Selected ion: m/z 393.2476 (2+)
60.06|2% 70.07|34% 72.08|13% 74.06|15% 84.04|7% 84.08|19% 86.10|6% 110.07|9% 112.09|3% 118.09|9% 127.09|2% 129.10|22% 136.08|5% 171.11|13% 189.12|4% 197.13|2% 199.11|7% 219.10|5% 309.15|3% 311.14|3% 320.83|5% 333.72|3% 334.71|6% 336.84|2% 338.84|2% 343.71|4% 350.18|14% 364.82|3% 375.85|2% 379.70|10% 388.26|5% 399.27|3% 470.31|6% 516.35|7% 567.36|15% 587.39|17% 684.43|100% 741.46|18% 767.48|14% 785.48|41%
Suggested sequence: TPAKKAAV [99%]
PTMs: none
Error: -0.1 ppm
Share of listed intensity explained: 45%
Backbone bonds with an ion: 5 of 7
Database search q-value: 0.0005
Protein: Nucleolin (NCL, P19338)
Location: 76-83
Species: Homo sapiens
Neutral mass: 784.481 Da
Peaks accounted for:
- 70.07: immonium P
- 72.08: immonium V
- 74.06: a1+
- 84.08: immonium K-NH3
- 118.09: y1+
- 171.11: a2+
- 189.12: y2+
- 199.11: b2+
- 334.71: b7++
- 388.26: y4+
- 399.27: int. AKKA
- 516.35: y5+
- 567.36: int. PAKKAA
- 587.39: y6+
- 785.48: precursor+

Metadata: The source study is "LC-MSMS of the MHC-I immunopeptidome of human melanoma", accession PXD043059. The sample was obtained from Homo sapiens. Experimental condition: extract: MHC class I immunoprecipitated peptides. Digestion: none; peptides measured without protease treatment. Instrument | orbitrap.